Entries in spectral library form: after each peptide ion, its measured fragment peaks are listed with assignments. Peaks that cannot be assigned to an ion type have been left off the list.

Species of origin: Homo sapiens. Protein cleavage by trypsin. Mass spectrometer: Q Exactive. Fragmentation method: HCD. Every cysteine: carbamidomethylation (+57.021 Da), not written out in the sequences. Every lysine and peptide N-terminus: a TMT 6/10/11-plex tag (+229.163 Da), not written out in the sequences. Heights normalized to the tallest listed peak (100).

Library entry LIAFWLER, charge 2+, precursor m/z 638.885
(120.08) 15 "Imm-F"
(158.09) 10 "y1-NH3"
(159.09) 61 "Imm-W"
(175.12) 77 "y1"
(215.14) 4 "internal LE-CO"
(230.17) 100 "cleaved tag"
(243.13) 7 "internal LE"
(272.18) 6 "internal WL-CO"
(287.13) 10 "y2-NH3"
(300.17) 5 "internal WL"
(304.16) 7 "y2"
(306.16) 5 "internal FW-CO"
(315.26) 33 "a1"
(332.20) 5 "internal IAF"
(334.16) 11 "internal FW"
(343.25) 62 "b1"
(400.22) 11 "y3-NH3"
(405.19) 10 "internal AFW"
(417.25) 7 "y3"
(428.34) 10 "a2"
(456.34) 39 "b2"
(499.38) 4 "a3"
(518.28) 5 "internal IAFW"
(527.38) 67 "b3"
(586.30) 7 "y4-NH3"
(603.33) 8 "y4"
(646.45) 16 "a4"
(674.44) 86 "b4"
(733.37) 4 "y5-NH3"
(750.39) 12 "y5"
(821.43) 27 "y6"
(832.53) 16 "a5"
(860.52) 33 "b5"
(934.52) 39 "y7"
(973.61) 12 "b6"
Assignment confidence: 99%

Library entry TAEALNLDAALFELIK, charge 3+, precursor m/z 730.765
(120.08) 19 "Imm-F"
(157.13) 4 "internal AL-CO"
(185.13) 4 "internal AL"
(200.14) 4 "internal LN-CO"
(228.13) 25 "internal LN"
(229.12) 11 "internal LD"
(230.17) 30 "cleaved tag"
(233.17) 9 "internal LF-CO"
(249.12) 7 "internal FE-CO"
(258.11) 5 "internal DAA"
(261.16) 8 "internal LF"
(277.12) 17 "internal FE"
(299.17) 4 "internal ALN"
(300.16) 8 "internal LDA"
(331.22) 4 "b1"
(343.16) 18 "internal NLD"
(376.28) 100 "y1"
(390.20) 6 "internal LFE"
(402.25) 6 "b2"
(456.24) 4 "internal LNLD"
(489.36) 75 "y2"
(503.30) 4 "a3"
(531.30) 33 "b3"
(574.34) 5 "a4"
(584.32) 6 "b4-H2O"
(602.34) 100 "b4"
(602.44) 39 "y3"
(687.43) 5 "a5"
(697.41) 4 "b5-H2O"
(713.48) 7 "y4-H2O"
(715.42) 74 "b5"
(801.47) 4 "a6"
(811.45) 4 "b6-H2O"
(829.46) 78 "b6"
(878.56) 29 "y5"
(942.55) 7 "b7"
(991.64) 7 "y6"
(1057.57) 20 "b8"
(1128.61) 12 "b9"
(1199.65) 20 "b10"
Assignment confidence: 99%

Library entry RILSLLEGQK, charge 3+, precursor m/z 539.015
(193.64) 7 "b1++"
(230.17) 49 "cleaved tag"
(244.16) 9 "y2-NH3++"
(341.23) 6 "b4-H2O++"
(350.24) 36 "b4++"
(376.28) 100 "y1"
(386.27) 4 "b1"
(406.78) 29 "b5++"
(463.32) 18 "b6++"
(482.33) 16 "b2-NH3"
(487.31) 9 "y2-NH3"
(504.33) 9 "y2"
(527.84) 19 "b7++"
(533.34) 4 "precursor-NH3+++"
(556.35) 4 "b8++"
(561.36) 70 "y3"
(595.41) 10 "b3-NH3"
(672.39) 14 "y4-H2O"
(682.44) 22 "b4-NH3"
(690.40) 40 "y4"
(699.47) 15 "b4"
(784.56) 24 "a5"
(795.53) 15 "b5-NH3"
(803.48) 9 "y5"
(812.56) 28 "b5"
(897.65) 8 "a6"
(908.61) 4 "b6-NH3"
(925.64) 4 "b6"
(1054.68) 4 "b7"
(1111.70) 3 "b8"
Assignment confidence: 99%

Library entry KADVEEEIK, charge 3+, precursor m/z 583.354
(230.17) 81 "cleaved tag"
(294.22) 4 "b1++"
(376.28) 55 "y1"
(387.25) 100 "b3++"
(436.78) 4 "b4++"
(489.36) 23 "y2"
(501.30) 19 "b5++"
(565.83) 21 "b6++"
(577.35) 9 "precursor-H2O+++"
(618.41) 13 "y3"
(630.35) 23 "b7++"
(686.89) 4 "b8++"
(687.39) 5 "b8++ isotope"
(747.44) 12 "y4"
(773.49) 14 "b3"
(876.49) 11 "y5"
(975.55) 14 "y6"
(1001.61) 3 "b5"
(1161.62) 4 "y8"
(1231.70) 4 "a7"
(1259.69) 4 "b7"
Assignment confidence: 99%

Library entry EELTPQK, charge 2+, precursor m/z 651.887
(226.12) 5 "internal PQ"
(230.17) 100 "cleaved tag"
(331.22) 19 "a1"
(359.21) 22 "b1"
(376.28) 54 "y1"
(460.26) 16 "a2"
(488.25) 39 "b2"
(504.33) 7 "y2"
(601.34) 35 "b3"
(601.39) 71 "y3"
(674.39) 5 "a4"
(684.38) 5 "b4-H2O"
(702.39) 43 "b4"
(702.44) 6 "y4"
(815.52) 6 "y5"
(944.56) 7 "y6"
Assignment confidence: 99%

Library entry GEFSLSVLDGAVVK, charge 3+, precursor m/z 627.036
(120.08) 21 "Imm-F"
(159.11) 5 "internal SV-CO"
(173.06) 5 "internal DG"
(173.13) 5 "internal SL-CO"
(183.11) 7 "internal SL-H2O"
(187.11) 4 "internal SV"
(201.12) 4 "internal SL"
(229.12) 9 "internal LD"
(230.17) 48 "cleaved tag"
(244.09) 10 "internal DGA"
(286.14) 11 "internal LDG"
(328.19) 2 "internal VLD"
(343.16) 5 "internal DGAV"
(376.28) 95 "y1"
(388.24) 2 "a2"
(416.23) 15 "b2"
(475.34) 100 "y2"
(563.30) 28 "b3"
(574.41) 39 "y3"
(622.34) 5 "a4"
(632.33) 19 "b4-H2O"
(645.45) 11 "y4"
(650.34) 54 "b4"
(702.47) 23 "y5"
(735.42) 14 "a5"
(745.41) 9 "b5-H2O"
(763.42) 32 "b5"
(817.50) 19 "y6"
(822.46) 6 "a6"
(832.44) 85 "b6-H2O"
(850.45) 61 "b6"
(921.52) 2 "a7"
(930.58) 5 "y7"
(931.51) 19 "b7-H2O"
(949.52) 23 "b7"
(1062.60) 2 "b8"
(1177.63) 4 "b9"
(1234.65) 4 "b10"
Assignment confidence: 99%